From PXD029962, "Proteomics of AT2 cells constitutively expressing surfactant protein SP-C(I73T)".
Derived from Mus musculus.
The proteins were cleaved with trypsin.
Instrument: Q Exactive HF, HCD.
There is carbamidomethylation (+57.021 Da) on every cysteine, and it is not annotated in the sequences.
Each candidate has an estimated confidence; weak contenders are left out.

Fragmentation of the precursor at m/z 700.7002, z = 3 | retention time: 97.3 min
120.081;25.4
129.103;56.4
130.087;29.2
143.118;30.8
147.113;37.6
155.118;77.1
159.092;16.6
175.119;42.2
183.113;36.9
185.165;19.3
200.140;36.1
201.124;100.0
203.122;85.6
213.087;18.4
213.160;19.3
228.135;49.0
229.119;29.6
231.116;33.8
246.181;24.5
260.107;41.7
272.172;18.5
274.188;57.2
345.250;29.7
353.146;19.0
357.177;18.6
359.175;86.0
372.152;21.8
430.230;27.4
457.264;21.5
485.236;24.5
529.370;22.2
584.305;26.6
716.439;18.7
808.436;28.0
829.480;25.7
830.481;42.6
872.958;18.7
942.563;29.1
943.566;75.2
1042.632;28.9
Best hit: DLQEGMLVVSDVGTRPEVR
Confidence: 0.90
Error: +5.1 ppm; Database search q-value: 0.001; Protein's organism: Mus musculus; Precursor neutral mass: 2099.079 Da
Fragment annotation:
m/z 175.119: y1
m/z 201.124: a2
m/z 229.119: b2
m/z 274.188: y2
m/z 357.177: b3
m/z 457.264: y8++
Likely interfering peptide: VMQVLNADAIVVK (2+), giving y1 147.113, b2 231.116, y2 246.181, y3 345.250, b3 359.175, y5 529.370, y8 829.480, y9 942.563